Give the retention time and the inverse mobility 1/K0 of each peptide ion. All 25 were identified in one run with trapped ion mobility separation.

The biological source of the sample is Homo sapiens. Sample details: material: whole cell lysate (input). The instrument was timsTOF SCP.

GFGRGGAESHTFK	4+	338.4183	13.4	0.677
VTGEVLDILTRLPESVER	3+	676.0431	54.7	0.869
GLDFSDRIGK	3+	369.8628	27.5	0.690
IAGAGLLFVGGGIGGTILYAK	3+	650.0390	59.3	0.955
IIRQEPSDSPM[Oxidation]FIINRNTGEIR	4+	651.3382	31.9	0.932
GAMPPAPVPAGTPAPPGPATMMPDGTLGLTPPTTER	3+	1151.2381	50.7	1.103
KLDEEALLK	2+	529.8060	25.7	0.866
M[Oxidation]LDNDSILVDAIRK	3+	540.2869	38.0	0.845
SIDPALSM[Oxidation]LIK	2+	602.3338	42.4	0.919
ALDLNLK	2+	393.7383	30.9	0.754
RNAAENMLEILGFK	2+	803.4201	54.0	1.054
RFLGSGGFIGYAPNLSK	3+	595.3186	40.7	0.866
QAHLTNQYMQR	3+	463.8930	16.4	0.744
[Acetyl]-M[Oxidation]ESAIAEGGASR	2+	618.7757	18.7	0.968
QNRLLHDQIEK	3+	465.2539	15.4	0.764
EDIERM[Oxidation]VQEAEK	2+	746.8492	31.3	1.010
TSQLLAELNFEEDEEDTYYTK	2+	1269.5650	48.0	1.351
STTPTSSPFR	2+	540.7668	19.7	0.842
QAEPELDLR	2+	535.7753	27.1	0.868
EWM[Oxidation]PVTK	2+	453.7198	19.3	0.806
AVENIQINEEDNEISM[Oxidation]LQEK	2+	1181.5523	37.1	1.271
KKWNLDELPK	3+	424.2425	26.5	0.771
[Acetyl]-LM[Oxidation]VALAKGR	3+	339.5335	26.1	0.701
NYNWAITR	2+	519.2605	29.4	0.843
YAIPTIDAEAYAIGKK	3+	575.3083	40.4	0.850